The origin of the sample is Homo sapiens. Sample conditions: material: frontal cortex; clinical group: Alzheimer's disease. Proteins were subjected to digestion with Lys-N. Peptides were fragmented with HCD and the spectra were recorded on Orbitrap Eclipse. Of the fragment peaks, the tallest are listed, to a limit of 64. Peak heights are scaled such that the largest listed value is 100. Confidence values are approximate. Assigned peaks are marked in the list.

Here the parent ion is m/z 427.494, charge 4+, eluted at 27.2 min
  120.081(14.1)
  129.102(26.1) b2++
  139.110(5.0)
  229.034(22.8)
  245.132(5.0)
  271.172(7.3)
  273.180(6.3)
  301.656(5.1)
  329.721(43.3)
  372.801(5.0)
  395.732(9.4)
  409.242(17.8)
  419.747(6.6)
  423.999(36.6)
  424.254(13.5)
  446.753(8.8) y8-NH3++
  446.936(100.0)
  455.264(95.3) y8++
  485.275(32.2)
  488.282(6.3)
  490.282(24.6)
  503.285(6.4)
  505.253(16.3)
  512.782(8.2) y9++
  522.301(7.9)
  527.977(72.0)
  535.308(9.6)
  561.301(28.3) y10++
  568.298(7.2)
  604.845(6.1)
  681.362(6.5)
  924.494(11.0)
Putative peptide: KKTLDPDPAIRRPAE
Estimated confidence: very likely, 90%
Alternative assignments: none close
Modifications: none | Chemical formula: C74H127N23O23 | Theoretical neutral mass: 1705.9475 Da | Matched intensity: 25% | Bonds covered: 4 of 14 | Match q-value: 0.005 | Protein match: Exportin-2 (CSE1L, P55060) | Precursor neutral mass: 1705.947 Da | Order not shown by the fragments: T3-D5, P8-E15